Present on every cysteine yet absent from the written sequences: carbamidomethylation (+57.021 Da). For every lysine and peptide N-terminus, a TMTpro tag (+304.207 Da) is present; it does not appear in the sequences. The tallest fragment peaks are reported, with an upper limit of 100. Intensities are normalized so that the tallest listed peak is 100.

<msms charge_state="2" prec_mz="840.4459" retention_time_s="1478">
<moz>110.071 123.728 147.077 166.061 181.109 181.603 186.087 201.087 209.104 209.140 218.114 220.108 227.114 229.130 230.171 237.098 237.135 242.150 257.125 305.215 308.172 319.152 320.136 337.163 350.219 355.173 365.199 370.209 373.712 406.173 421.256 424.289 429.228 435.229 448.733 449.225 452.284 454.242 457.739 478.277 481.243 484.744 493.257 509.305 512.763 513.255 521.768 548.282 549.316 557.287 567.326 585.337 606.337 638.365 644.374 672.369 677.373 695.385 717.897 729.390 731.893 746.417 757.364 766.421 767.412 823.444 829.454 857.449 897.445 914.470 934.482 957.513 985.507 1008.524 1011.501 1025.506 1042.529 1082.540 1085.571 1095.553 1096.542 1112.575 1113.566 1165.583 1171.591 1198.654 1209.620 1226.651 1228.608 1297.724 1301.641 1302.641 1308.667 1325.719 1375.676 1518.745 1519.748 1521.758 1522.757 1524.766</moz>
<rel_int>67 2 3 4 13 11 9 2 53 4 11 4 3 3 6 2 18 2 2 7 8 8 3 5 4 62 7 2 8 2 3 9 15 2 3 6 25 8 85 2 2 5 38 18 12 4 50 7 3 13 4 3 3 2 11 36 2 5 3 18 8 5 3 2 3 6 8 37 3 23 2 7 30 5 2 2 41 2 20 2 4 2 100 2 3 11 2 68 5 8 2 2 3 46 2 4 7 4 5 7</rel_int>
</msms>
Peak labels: 147.08 y1, 218.11 y2, 355.17 y3, 454.24 y4, 567.33 y5, 638.37 y6, 695.39 y7, 766.42 y8, 823.44 y9, 1008.52 y11, 1171.59 y12, 1228.61 y13, 452.28 b1, 509.31 b2, 672.37 b3, 729.39 b4, 857.45 b5, 914.47 b6, 985.51 b7, 1042.53 b8, 1113.57 b9, 1226.65 b10, 1325.72 b11, 731.89 b12++, 767.41 b13++, 201.09 y2-NH3, 337.16 y3-H2O, 934.48 y10-NH3, 897.45 b6-NH3, 1025.51 b8-NH3, 1095.55 b9-H2O, 1096.54 b9-NH3, 1209.62 b10-NH3, 424.29 a1, 644.37 a3, 829.45 a5, 957.51 a7, 1085.57 a9, 1198.65 a10, 1297.72 a11, 181.11 internal-HA-CO, 186.09 internal-GQ, 209.10 internal-HA, 209.14 internal-VH-CO, 237.14 internal-VH, 242.15 internal-GAL, 257.13 internal-QGA, 308.17 internal-VHA, 350.22 internal-LVH, 406.17 internal-GYGQ, 421.26 internal-ALVH, 110.07 immonium H, 305.22 tag ion
Matches:
- FGYGQGAGALVHAQ (0.99)
Explained intensity: 70% | Observed mass: 1678.877 Da | Residues the ladder does not order: none

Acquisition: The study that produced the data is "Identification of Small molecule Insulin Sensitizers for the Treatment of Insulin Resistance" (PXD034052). The biological material was derived from Mus musculus. Experimental condition: multiplex: pooled TMTpro-16plex channels of mixed experimental conditions. Cleaved with trypsin. Fragmentation was carried out by HCD, with Orbitrap Eclipse as the instrument.